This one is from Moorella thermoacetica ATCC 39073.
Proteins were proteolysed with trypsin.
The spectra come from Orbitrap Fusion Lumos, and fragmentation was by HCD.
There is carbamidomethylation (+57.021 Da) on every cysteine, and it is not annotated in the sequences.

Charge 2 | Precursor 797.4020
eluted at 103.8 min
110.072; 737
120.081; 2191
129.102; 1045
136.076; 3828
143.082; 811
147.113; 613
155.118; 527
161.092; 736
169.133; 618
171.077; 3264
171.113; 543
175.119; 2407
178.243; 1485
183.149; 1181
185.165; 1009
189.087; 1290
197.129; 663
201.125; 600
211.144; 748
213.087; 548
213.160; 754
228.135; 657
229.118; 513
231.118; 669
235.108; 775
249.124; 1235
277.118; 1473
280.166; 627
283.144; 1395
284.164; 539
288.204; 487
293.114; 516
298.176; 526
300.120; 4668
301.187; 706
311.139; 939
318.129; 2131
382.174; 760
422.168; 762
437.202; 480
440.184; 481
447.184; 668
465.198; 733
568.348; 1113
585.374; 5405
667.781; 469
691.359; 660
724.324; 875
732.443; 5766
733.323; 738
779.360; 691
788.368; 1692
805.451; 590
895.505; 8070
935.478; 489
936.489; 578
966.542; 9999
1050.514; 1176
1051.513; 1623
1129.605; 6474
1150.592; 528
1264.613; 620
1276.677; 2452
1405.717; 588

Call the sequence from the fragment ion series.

The precursor has m/z 797.4020 and charge 2+, which gives a neutral mass of 1592.789 Da.

y-ion series, C-terminus onward, starting at 19.018 (water plus a proton):
y1 175.119: +156.101 = R
y2 288.204: +113.085 = L/I
y 585.374: +297.170 = a stretch that the mass alone does not identify
y 732.443: +147.069 = F
y 895.505: +163.062 = Y
y 966.542: +71.037 = A
y 1129.605: +163.063 = Y
y 1276.677: +147.072 = F
y 1405.717: +129.040 = E
What remains between the final y ion and the whole peptide (MH+)? 188.08 = possibly G + M, or S + T (order not shown)

From the N-terminus, the b series, with one proton (1.007) as its origin:
b2 189.087: +188.080 = possibly G + M, or S + T (order not shown)
b3 318.129: +129.042 = E
b4 465.198: +147.069 = F

Together the steps give [188.080 Da]EFYAYF[297.170 Da]LR, with each open stretch written as its mass. I and L are not distinguished.

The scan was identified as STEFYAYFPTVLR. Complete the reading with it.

ST weighs 188.080, for the gap of 188.080.
PTV weighs 297.169, for the gap of 297.170.
Calculated mass 1592.787 Da; observed 1592.789 Da.

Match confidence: high
Assigned peaks:
* 175.119 = y1
* 288.204 = y2
* 585.374 = y5
* 732.443 = y6
* 895.505 = y7
* 966.542 = y8
* 1129.605 = y9
* 1276.677 = y10
* 1405.717 = y11
* 189.087 = b2
* 318.129 = b3
* 465.198 = b4
* 568.348 = y5-NH3
* 171.077 = b2-H2O
* 300.120 = b3-H2O
* 447.184 = b4-H2O
* 161.092 = a2
* 437.202 = a4
* 185.165 = internal-VL-CO
* 201.125 = internal-TV
* 213.160 = internal-VL
* 235.108 = internal-YA
* 249.124 = internal-EF-CO
* 277.118 = internal-EF
* 280.166 = internal-PTV-H2O
* 283.144 = internal-FY-CO
* 298.176 = internal-PTV
* 311.139 = internal-FY
* 382.174 = internal-FYA
* 440.184 = internal-EFY
* 120.081 = imm(F)
* 136.076 = imm(Y)